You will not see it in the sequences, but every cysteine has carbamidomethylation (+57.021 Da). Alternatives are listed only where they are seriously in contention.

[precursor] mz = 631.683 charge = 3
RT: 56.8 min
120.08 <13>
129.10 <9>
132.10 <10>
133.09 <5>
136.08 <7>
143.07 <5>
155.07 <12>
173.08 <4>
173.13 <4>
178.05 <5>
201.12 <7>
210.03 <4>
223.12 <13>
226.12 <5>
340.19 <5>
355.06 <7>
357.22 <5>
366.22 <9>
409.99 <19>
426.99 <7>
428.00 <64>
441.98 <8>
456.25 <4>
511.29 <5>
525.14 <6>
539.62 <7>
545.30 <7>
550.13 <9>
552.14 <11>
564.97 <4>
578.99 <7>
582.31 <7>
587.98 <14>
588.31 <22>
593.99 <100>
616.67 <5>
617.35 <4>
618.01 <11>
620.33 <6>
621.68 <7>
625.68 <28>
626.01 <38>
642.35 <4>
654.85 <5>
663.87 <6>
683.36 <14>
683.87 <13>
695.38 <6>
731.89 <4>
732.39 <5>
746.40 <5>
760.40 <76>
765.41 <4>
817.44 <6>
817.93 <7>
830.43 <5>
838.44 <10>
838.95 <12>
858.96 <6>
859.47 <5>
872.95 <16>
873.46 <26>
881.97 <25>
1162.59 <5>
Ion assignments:
imm(F): 120.08
y(1): 132.10
imm(Y): 136.08
a(2): 173.13
b(2): 201.12
y(3)-NH3: 340.19
y(3): 357.22
b(6)^2: 366.22
y(5): 511.29
y(15)^3: 564.97
y(16)^3: 593.99
precursor-H2O^3: 625.68
precursor-NH3^3: 626.01
b(11)-NH3^2: 654.85
b(12)-NH3^2: 683.36
y(13)^2: 695.38
b(13)-NH3^2: 731.89
b(13)-NH3^2 iso1: 732.39
b(14)-NH3^2: 760.40
b(15)^2: 817.44
y(15)-NH3^2: 838.44
y(15)-NH3^2 iso1: 838.95
b(16)-NH3^2: 872.95
b(16)-NH3^2 iso1: 873.46
y(16)-NH3^2: 881.97
y(11): 1162.59
Putative peptide: LSFRARAYGFRGPGPQL
Confidence: fairly high
Next best: none found
Calculated mass: 1892.0169 Da
Share of listed intensity explained: 56%
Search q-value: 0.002
From protein: Chromogranin-A (CHGA, P10645)
Species: Homo sapiens
Neutral mass: 1892.027 Da

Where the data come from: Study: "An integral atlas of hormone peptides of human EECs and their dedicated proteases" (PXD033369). Source species: Homo sapiens. Enzyme: none (no digestion step). Spectra were acquired on Orbitrap Exploris 480.